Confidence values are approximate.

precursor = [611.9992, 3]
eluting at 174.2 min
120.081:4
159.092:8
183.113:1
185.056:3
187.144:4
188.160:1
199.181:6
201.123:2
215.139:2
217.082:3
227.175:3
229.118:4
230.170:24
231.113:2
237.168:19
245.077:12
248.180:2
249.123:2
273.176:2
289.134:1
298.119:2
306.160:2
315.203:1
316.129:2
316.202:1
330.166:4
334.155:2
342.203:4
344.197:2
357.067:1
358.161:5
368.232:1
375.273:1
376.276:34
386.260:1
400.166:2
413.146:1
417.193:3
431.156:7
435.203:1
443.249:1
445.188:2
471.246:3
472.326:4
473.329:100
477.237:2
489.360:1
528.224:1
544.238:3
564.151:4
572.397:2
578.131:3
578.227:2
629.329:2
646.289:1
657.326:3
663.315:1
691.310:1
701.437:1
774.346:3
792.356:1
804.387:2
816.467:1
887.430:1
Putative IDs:
1) LLDEWFTLDEVPK[+229.1629], 99%
Modifications: a TMT 6/10/11-plex tag on K13; Molecular formula: C84[13C]4H133N16[15N]O25; Error: -0.3 ppm; Explained intensity: 87%; Backbone bonds with an ion: 10 of 12
Assignments: {"120.08": "F immonium", "159.09": "W immonium", "187.14": "internal TL-CO", "199.18": "a2+", "201.12": "internal LD-CO", "215.14": "internal TL", "217.08": "internal DE-CO", "227.18": "b2+", "229.12": "internal LD", "230.17": "cleaved tag", "231.11": "internal FT-H2O", "237.17": "y2++", "245.08": "internal DE", "249.12": "internal FT", "298.12": "internal EW-H2O", "306.16": "internal WF-CO", "316.13": "internal EW", "330.17": "internal TLD", "334.16": "internal WF", "342.20": "b3+", "358.16": "internal LDE", "376.28": "y1+", "413.15": "internal DEW-H2O", "417.19": "internal WFT-H2O", "431.16": "internal DEW", "435.20": "internal WFT", "443.25": "a4+", "471.25": "b4+", "473.33": "y2+", "477.24": "internal FTLD", "544.24": "internal LDEW", "572.40": "y3+", "578.23": "internal DEWF", "629.33": "a5+", "657.33": "b5+", "701.44": "y4+", "804.39": "b6+", "816.47": "y5+", "887.43": "b7-H2O+"}

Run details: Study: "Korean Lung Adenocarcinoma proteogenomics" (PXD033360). Source organism: Homo sapiens. Experimental condition: material: lung tissue; clinical group: never-smoker lung adenocarcinoma without EGFR or ALK alteration; extract: tryptic peptides, high-pH reversed-phase fraction, global proteome; fraction: 13. Proteins were subjected to digestion with trypsin. Instrument used: Q Exactive. Fragmentation used: HCD.